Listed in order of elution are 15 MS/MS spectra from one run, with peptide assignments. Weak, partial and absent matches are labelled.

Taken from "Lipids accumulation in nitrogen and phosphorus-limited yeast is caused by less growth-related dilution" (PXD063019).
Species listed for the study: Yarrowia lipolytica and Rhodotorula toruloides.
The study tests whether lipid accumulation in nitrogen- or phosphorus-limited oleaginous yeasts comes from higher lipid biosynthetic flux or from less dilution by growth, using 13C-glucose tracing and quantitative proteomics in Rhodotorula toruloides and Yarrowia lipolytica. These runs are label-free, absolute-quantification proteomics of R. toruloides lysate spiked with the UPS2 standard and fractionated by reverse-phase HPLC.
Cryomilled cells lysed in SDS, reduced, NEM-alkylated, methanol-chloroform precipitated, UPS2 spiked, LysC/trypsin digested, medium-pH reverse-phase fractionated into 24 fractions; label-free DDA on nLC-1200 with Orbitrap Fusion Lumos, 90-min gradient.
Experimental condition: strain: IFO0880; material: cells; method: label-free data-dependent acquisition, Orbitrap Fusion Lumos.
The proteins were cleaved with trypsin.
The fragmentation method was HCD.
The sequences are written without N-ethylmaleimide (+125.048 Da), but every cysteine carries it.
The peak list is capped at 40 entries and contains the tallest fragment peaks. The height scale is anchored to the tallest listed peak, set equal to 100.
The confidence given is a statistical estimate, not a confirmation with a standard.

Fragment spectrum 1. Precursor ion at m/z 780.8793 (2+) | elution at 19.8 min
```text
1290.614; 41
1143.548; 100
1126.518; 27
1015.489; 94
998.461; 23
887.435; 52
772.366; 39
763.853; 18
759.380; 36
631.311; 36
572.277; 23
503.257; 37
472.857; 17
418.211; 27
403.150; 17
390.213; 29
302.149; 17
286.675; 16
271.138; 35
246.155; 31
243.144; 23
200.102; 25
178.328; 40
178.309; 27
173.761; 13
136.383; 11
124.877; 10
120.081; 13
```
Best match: AGAAFQQQQQQQ[Deamidated]AR, uncertain; else AGAAFQQQQQQ[Deamidated]QAR, outside chance
Fragment annotation, assuming the first:
| m/z | ion |
|---|---|
| 120.081 | immonium F |
| 200.102 | b3 |
| 243.144 | a4 |
| 246.155 | y2 |
| 271.138 | b4 |
| 390.213 | a5 |
| 418.211 | b5 |
| 503.257 | y4 |
| 572.277 | y9++ |
| 631.311 | y5 |
| 759.380 | y6 |
| 772.366 | p-NH3++ |
| 887.435 | y7 |
| 998.461 | y8-NH3 |
| 1015.489 | y8 |
| 1126.518 | y9-NH3 |
| 1143.548 | y9 |
| 1290.614 | y10 |

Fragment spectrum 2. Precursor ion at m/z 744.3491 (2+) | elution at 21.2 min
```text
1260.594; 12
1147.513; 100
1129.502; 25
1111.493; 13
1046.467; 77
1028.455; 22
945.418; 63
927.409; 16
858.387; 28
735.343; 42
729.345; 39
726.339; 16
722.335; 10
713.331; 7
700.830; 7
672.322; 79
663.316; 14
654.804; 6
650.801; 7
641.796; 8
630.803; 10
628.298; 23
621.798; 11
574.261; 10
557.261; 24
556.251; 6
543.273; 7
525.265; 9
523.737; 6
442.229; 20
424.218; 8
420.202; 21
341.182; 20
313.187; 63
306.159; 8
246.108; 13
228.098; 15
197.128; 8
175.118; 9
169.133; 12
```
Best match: SGT[Dehydrated]LTTSETAHNMR, favoured; else SGTLT[Dehydrated]TSETAHNMR, outside chance
Fragment annotation, assuming the first:
| m/z | ion |
|---|---|
| 169.133 | internal T[Dehydrated]L-CO |
| 175.118 | y1 |
| 197.128 | internal T[Dehydrated]L |
| 228.098 | b3 |
| 306.159 | y2 |
| 313.187 | a4 |
| 341.182 | b4 |
| 420.202 | y3 |
| 424.218 | b5-H2O |
| 442.229 | b5 |
| 523.737 | y9++ |
| 525.265 | b6-H2O |
| 543.273 | b6 |
| 557.261 | y4 |
| 574.261 | y10++ |
| 621.798 | y11-H2O++ |
| 628.298 | y5 |
| 630.803 | y11++ |
| 663.316 | y12-H2O++ |
| 672.322 | y12++ |
| 700.830 | y13++ |
| 729.345 | y6 |
| 735.343 | p-H2O++ |
| 858.387 | y7 |
| 927.409 | y8-H2O |
| 945.418 | y8 |
| 1028.455 | y9-H2O |
| 1046.467 | y9 |
| 1129.502 | y10-H2O |
| 1147.513 | y10 |
| 1260.594 | y11 |

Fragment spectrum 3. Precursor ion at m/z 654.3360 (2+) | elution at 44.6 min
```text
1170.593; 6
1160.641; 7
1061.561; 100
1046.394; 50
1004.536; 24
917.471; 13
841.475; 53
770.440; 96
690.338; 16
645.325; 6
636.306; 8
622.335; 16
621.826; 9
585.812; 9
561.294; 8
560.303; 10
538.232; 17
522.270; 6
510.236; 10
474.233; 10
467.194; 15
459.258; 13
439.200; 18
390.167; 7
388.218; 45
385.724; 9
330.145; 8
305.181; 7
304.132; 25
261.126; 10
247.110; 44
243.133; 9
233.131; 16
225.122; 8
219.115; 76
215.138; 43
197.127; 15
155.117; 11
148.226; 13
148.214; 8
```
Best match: M[Oxidation]VGYAPLTAPGSK, secure
Fragment annotation:
| m/z | ion |
|---|---|
| 197.127 | internal LT-H2O |
| 215.138 | internal LT |
| 219.115 | a2 |
| 247.110 | b2 |
| 304.132 | b3 |
| 385.724 | y8++ |
| 388.218 | y4 |
| 439.200 | a4 |
| 459.258 | y5 |
| 467.194 | b4 |
| 474.233 | b5-CH4SO |
| 510.236 | a5 |
| 538.232 | b5 |
| 560.303 | y6 |
| 622.335 | p-CH4SO++ |
| 645.325 | p-H2O++ |
| 770.440 | y8 |
| 841.475 | y9 |
| 1004.536 | y10 |
| 1061.561 | y11 |

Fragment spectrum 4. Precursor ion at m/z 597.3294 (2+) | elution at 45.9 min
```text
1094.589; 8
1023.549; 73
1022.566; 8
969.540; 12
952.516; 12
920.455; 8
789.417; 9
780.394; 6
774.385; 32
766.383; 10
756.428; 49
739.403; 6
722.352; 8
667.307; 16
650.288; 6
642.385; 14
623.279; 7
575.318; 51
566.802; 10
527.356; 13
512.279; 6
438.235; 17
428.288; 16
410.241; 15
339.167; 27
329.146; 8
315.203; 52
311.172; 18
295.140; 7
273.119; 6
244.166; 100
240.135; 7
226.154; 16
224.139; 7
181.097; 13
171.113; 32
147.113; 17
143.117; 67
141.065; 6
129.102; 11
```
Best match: AVAN[Ammonia-loss]VNDVIAPK, favoured
Fragment annotation:
| m/z | ion |
|---|---|
| 129.102 | y1-H2O |
| 143.117 | a2 |
| 147.113 | y1 |
| 171.113 | b2 |
| 224.139 | b3-H2O |
| 226.154 | y2-H2O |
| 244.166 | y2 |
| 311.172 | a4 |
| 315.203 | y3 |
| 329.146 | internal VND |
| 339.167 | b4 |
| 410.241 | a5 |
| 428.288 | y4 |
| 438.235 | b5 |
| 512.279 | y10++ |
| 527.356 | y5 |
| 642.385 | y6 |
| 650.288 | b7-NH3 |
| 667.307 | b7 |
| 739.403 | y7-NH3 |
| 756.428 | y7 |
| 766.383 | b8 |
| 952.516 | y9 |
| 1023.549 | y10 |

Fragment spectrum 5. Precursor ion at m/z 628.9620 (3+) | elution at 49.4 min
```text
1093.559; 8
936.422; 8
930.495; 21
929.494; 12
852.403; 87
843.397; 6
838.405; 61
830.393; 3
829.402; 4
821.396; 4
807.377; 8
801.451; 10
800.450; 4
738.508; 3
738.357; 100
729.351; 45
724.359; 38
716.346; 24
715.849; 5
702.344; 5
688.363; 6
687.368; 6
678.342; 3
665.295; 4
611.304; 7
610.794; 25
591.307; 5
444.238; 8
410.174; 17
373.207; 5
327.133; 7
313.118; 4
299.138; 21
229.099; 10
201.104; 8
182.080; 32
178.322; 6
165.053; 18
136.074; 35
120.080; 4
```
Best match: RGMVFSEEQRPGTPMY, secure
Fragment annotation:
| m/z | ion |
|---|---|
| 120.080 | immonium F |
| 136.074 | immonium Y |
| 182.080 | y1 |
| 201.104 | internal PM-CO |
| 229.099 | internal PM |
| 313.118 | y2 |
| 410.174 | y3 |
| 444.238 | b4 |
| 591.307 | b5 |
| 610.794 | b10++ |
| 665.295 | y6 |
| 678.342 | b6 |
| 729.351 | b13-H2O++ |
| 738.357 | b13++ |
| 807.377 | b7 |
| 821.396 | y7 |
| 843.397 | b15-H2O++ |
| 852.403 | b15++ |
| 936.422 | b8 |

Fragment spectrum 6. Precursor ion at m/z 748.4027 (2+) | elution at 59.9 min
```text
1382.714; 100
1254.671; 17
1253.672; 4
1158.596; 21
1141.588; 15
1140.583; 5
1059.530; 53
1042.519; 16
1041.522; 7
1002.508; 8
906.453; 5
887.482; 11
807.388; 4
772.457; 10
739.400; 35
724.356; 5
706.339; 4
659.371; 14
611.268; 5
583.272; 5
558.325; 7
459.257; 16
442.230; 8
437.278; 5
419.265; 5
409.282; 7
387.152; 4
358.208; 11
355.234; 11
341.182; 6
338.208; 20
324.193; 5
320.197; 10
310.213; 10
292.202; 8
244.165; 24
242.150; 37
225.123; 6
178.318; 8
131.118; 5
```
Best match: unassigned

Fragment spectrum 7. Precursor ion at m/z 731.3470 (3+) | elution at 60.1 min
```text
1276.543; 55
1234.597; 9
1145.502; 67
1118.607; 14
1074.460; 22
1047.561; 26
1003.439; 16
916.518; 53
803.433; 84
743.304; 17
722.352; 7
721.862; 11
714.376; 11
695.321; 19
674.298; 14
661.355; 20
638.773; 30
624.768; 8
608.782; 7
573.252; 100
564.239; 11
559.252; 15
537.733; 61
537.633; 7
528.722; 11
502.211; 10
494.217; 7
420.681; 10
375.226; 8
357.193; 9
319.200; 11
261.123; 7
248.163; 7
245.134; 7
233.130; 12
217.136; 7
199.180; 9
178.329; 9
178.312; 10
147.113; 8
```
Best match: AD[Dehydrated]RDESSPYAAMLAAQDVATK, outside chance; else ADRD[Dehydrated]ESSPYAAMLAAQDVATK, outside chance; else ADRDES[Dehydrated]SPYAAMLAAQDVATK, outside chance; else ADRDESS[Dehydrated]PYAAMLAAQDVATK, outside chance
Fragment annotation, assuming the first:
| m/z | ion |
|---|---|
| 147.113 | y1 |
| 233.130 | internal PY-CO |
| 245.134 | internal ML |
| 248.163 | y2 |
| 261.123 | internal PY |
| 319.200 | y3 |
| 420.681 | b8++ |
| 502.211 | b9++ |
| 528.722 | b10-H2O++ |
| 537.733 | b10++ |
| 573.252 | b11++ |
| 638.773 | b12++ |
| 661.355 | y6 |
| 695.321 | b13++ |
| 714.376 | y7-H2O |
| 743.304 | b7 |
| 803.433 | y8 |
| 916.518 | y9 |
| 1047.561 | y10 |
| 1074.460 | b10 |
| 1118.607 | y11 |
| 1145.502 | b11 |
| 1276.543 | b12 |

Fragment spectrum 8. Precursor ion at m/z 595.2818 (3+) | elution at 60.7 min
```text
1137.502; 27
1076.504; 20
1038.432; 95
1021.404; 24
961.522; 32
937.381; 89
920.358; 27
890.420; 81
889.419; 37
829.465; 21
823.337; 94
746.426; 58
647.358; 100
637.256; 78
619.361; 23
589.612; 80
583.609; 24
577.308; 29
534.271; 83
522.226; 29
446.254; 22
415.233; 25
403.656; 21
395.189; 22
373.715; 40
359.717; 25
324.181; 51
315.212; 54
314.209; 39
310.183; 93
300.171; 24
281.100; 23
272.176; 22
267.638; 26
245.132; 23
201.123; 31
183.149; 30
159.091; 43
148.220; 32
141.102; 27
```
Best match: PIEHGIVTNWDDMEK, secure
Fragment annotation:
| m/z | ion |
|---|---|
| 159.091 | immonium W |
| 183.149 | a2 |
| 201.123 | internal VT |
| 267.638 | b5++ |
| 314.209 | internal IVT |
| 324.181 | b6++ |
| 373.715 | b7++ |
| 403.656 | y6-NH3++ |
| 415.233 | b8-H2O++ |
| 522.226 | y4 |
| 534.271 | b5 |
| 589.612 | p-NH3+++ |
| 619.361 | a6 |
| 637.256 | y5 |
| 647.358 | b6 |
| 746.426 | b7 |
| 823.337 | y6 |
| 829.465 | b8-H2O |
| 920.358 | y7-NH3 |
| 937.381 | y7 |
| 961.522 | b9 |
| 1021.404 | y8-NH3 |
| 1038.432 | y8 |
| 1137.502 | y9 |

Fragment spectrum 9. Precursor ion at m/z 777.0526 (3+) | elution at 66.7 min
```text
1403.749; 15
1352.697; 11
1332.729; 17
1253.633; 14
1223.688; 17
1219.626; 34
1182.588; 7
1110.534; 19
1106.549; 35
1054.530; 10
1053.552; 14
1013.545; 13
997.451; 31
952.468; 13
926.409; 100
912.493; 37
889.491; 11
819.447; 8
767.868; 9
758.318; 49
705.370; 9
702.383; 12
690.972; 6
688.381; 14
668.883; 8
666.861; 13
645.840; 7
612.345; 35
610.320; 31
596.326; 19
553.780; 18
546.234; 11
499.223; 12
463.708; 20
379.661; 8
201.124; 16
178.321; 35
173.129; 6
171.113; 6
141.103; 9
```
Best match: SRLVGPNCPGIIAPAPN[Deamidated]GGGCK, probable
Fragment annotation:
| m/z | ion |
|---|---|
| 171.113 | internal GI |
| 379.661 | y7++ |
| 463.708 | y9++ |
| 499.223 | y10++ |
| 546.234 | y5 |
| 553.780 | b10++ |
| 610.320 | b11++ |
| 666.861 | b12++ |
| 702.383 | b13++ |
| 758.318 | y7 |
| 926.409 | y9 |
| 952.468 | b8 |
| 997.451 | y10 |
| 1106.549 | b10 |
| 1110.534 | y11 |
| 1219.626 | b11 |
| 1332.729 | b12 |
| 1403.749 | b13 |

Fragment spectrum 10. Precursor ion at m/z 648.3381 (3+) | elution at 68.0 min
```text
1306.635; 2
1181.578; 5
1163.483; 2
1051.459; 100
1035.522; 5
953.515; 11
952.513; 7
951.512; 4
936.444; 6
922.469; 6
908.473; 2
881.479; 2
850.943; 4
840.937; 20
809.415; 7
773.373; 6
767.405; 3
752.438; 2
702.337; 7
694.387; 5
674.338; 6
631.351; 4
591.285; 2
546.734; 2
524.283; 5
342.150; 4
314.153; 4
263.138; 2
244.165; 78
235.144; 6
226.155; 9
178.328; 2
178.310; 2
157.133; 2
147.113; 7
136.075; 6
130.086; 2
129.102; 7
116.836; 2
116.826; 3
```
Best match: VYFARPDSVVDGISVYR, secure
Fragment annotation:
| m/z | ion |
|---|---|
| 136.075 | immonium Y |
| 235.144 | a2 |
| 263.138 | b2 |
| 524.283 | y4 |
| 694.387 | y6 |
| 767.405 | y14++ |
| 809.415 | y7 |
| 840.937 | y15++ |
| 908.473 | y8 |
| 922.469 | y16++ |
| 936.444 | b8 |
| 1035.522 | b9 |
| 1306.635 | b12 |

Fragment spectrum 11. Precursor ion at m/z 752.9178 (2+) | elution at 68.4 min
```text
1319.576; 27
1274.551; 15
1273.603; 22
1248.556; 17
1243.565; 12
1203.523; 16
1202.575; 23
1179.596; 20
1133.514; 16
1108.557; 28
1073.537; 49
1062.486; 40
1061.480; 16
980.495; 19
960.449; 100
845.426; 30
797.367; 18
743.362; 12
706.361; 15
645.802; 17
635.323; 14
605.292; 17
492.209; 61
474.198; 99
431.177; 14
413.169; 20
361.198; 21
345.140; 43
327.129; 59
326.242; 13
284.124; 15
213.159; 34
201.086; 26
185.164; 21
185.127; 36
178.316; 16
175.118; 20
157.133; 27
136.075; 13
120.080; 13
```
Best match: VIIAGAGGAAHLPGMVA, favoured
Fragment annotation:
| m/z | ion |
|---|---|
| 185.164 | a2 |
| 213.159 | b2 |
| 326.242 | b3 |
| 980.495 | y11 |
| 1108.557 | y13 |
| 1179.596 | y14 |

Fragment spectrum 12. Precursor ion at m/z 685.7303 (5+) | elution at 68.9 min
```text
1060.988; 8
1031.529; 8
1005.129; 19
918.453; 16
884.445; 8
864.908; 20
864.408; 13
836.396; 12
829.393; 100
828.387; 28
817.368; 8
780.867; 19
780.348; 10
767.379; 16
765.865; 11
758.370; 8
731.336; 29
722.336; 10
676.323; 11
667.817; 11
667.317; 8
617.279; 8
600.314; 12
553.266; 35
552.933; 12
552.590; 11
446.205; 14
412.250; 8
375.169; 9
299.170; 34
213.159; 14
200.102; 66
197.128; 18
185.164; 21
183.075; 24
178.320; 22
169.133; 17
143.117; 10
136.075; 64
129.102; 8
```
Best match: AQVIVM[Oxidation]NHPGQIGN[Deamidated]GYAPVLDCHTAHIACK, uncertain; else AQVIVMNHP[Oxidation]GQIGN[Deamidated]GYAPVLDCHTAHIACK, outside chance; else AQVIVMNH[Oxidation]PGQIGN[Deamidated]GYAPVLDCHTAHIACK, outside chance
Fragment annotation, assuming the first:
| m/z | ion |
|---|---|
| 129.102 | y1-H2O |
| 136.075 | immonium Y |
| 169.133 | internal PV-CO |
| 183.075 | b2-NH3 |
| 185.164 | internal VI-CO |
| 197.128 | internal PV |
| 200.102 | b2 |
| 213.159 | internal VI |
| 299.170 | b3 |
| 375.169 | y2 |
| 412.250 | b4 |
| 446.205 | y3 |
| 553.266 | y13+++ |
| 617.279 | y9++ |
| 722.336 | y11-H2O++ |
| 731.336 | y11++ |
| 758.370 | b15-H2O++ |
| 767.379 | y6 |
| 780.867 | y12++ |
| 829.393 | y13++ |
| 864.908 | y14++ |
| 1005.129 | y26+++ |
| 1060.988 | y18++ |

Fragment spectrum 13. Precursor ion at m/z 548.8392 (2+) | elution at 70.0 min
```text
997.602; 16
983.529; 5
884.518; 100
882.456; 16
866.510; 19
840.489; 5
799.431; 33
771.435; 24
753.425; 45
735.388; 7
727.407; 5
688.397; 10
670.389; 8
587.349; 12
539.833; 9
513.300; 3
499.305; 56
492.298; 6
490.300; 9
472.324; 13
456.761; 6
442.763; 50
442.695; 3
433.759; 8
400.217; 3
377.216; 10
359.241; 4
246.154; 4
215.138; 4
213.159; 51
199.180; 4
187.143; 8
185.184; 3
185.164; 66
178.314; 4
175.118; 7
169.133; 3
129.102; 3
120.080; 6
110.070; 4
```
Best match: VLIT[Dehydrated]TDLLAR, favoured; else VLITT[Dehydrated]DLLAR, outside chance
Fragment annotation, assuming the first:
| m/z | ion |
|---|---|
| 175.118 | y1 |
| 185.164 | a2 |
| 213.159 | b2 |
| 246.154 | y2 |
| 359.241 | y3 |
| 377.216 | y7-H2O++ |
| 433.759 | y8-H2O++ |
| 442.763 | y8++ |
| 472.324 | y4 |
| 490.300 | y9-H2O++ |
| 499.305 | y9++ |
| 539.833 | p-H2O++ |
| 587.349 | y5 |
| 670.389 | y6-H2O |
| 688.397 | y6 |
| 753.425 | y7-H2O |
| 771.435 | y7 |
| 866.510 | y8-H2O |
| 884.518 | y8 |
| 997.602 | y9 |

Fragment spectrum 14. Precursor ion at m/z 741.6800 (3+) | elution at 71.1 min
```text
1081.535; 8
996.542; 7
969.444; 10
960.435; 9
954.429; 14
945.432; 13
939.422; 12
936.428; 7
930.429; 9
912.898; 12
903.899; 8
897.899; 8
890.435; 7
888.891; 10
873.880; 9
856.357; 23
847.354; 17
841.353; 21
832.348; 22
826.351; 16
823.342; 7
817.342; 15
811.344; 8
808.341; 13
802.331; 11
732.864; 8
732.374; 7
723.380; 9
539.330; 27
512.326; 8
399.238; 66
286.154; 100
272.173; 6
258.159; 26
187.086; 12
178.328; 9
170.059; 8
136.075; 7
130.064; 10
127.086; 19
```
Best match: VWIIPASASASASSSSEPPIGR and an iron(III) ion in place of three protons (+52.911 Da), position not fixed by the fragments, uncertain
Fragment annotation:
| m/z | ion |
|---|---|
| 258.159 | a2 |
| 286.154 | b2 |
| 399.238 | b3 |
| 512.326 | b4 |
| 539.330 | y5 |
| 847.354 | y18-H2O++ |
| 856.357 | y18++ |
| 903.899 | y19-H2O++ |
| 912.898 | y19++ |
| 960.435 | y20-H2O++ |
| 969.444 | y20++ |
| 996.542 | b10 |

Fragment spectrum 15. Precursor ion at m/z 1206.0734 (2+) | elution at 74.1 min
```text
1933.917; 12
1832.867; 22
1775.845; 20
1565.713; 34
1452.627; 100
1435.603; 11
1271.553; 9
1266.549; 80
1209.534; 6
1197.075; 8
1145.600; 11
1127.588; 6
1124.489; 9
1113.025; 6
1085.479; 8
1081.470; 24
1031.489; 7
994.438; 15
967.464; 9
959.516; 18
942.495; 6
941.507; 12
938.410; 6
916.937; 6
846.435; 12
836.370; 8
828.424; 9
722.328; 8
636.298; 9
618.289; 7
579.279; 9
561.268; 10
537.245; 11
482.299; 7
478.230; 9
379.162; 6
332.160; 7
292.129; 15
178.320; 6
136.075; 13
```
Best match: VSYQTGPIIWGQSGTNGQHAFY, secure
Fragment annotation:
| m/z | ion |
|---|---|
| 136.075 | immonium Y |
| 292.129 | internal YQ |
| 332.160 | b3-H2O |
| 379.162 | internal SYQ |
| 478.230 | b4 |
| 537.245 | y4 |
| 561.268 | b5-H2O |
| 579.279 | b5 |
| 618.289 | b6-H2O |
| 636.298 | b6 |
| 722.328 | y6 |
| 828.424 | b8-H2O |
| 836.370 | y7 |
| 846.435 | b8 |
| 916.937 | y17++ |
| 941.507 | b9-H2O |
| 942.495 | b9-NH3 |
| 959.516 | b9 |
| 967.464 | y18++ |
| 994.438 | y9 |
| 1031.489 | y19++ |
| 1081.470 | y10 |
| 1113.025 | y20++ |
| 1127.588 | b10-H2O |
| 1145.600 | b10 |
| 1197.075 | p-H2O++ |
| 1209.534 | y11 |
| 1266.549 | y12 |
| 1435.603 | y13-NH3 |
| 1452.627 | y13 |
| 1565.713 | y14 |
| 1775.845 | y16 |
| 1832.867 | y17 |
| 1933.917 | y18 |